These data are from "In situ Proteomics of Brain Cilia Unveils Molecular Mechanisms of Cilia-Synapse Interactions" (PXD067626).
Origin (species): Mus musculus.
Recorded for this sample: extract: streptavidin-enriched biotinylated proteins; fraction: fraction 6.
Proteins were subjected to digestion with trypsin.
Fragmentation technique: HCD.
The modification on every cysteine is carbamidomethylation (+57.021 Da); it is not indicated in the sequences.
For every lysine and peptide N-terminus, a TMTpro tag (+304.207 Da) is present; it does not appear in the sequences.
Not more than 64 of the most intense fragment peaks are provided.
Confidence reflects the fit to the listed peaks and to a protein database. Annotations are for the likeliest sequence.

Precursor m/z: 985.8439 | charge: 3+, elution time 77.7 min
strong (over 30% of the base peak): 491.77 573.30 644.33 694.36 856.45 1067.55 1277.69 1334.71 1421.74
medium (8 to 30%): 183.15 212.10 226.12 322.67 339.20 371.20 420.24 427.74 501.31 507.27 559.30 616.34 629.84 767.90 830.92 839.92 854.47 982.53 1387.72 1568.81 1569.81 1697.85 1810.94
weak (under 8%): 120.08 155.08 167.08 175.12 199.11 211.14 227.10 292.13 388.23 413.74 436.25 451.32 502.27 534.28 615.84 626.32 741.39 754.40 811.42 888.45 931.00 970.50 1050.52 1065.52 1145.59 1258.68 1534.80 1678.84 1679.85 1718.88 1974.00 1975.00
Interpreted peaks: 175.12 is y_1 +R, 388.23 is y_3 +NV, 501.31 is y_4 +L, 856.45 is y_7 +PEE, 970.50 is y_8 +N, 1067.55 is y_9 +P, 534.28 is y_9 2+, 1277.69 is y_11 +PI, 1334.71 is y_12 +G, 1421.74 is y_13 +S, 1568.81 is y_14 +F, 1697.85 is y_15 +E, 1810.94 is y_16 +L, 1974.00 is y_17 +Y, 420.24 is b_1 +D, 507.27 is b_2 +S, 644.33 is b_3 +H, 322.67 is b_3 2+, 741.39 is b_4 +P, 371.20 is b_4 2+, 854.47 is b_5 +L, 427.74 is b_5 2+, 982.53 is b_6 +Q, 491.77 is b_6 2+, 1145.59 is b_7 +Y, 573.30 is b_7 2+, 1258.68 is b_8 +L, 629.84 is b_8 2+, 1387.72 is b_9 +E, 694.36 is b_9 2+, 1534.80 is b_10 +F, 767.90 is b_10 2+, 811.42 is b_11 2+ +S, 1678.84 is b_12 +G, 839.92 is b_12 2+, 888.45 is b_13 2+ +P, 1679.85 is y_15-H2O, 626.32 is b_3-H2O, 830.92 is b_12-H2O 2+, 616.34 is a_3, 155.08 is internal-GP, 183.15 is internal-PL-CO, 199.11 is internal-PE-CO, 211.14 is internal-PL, 212.10 is internal-PN, 227.10 is internal-PE, 292.13 is internal-QY, 339.20 is internal-PLQ, 502.27 is internal-PLQY, 120.08 is imm. F, 1569.81 is y_14 isotope, 1975.00 is y_17 isotope
Putative peptide: DSHPLQYLEFSGPIPNPEELNVR [0.99]
Share of listed intensity explained: 91% | Bonds covered: 19 of 22 | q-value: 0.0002 | Protein's organism: Mus musculus | Residues whose order the peaks leave open: P17-E19, N21-V22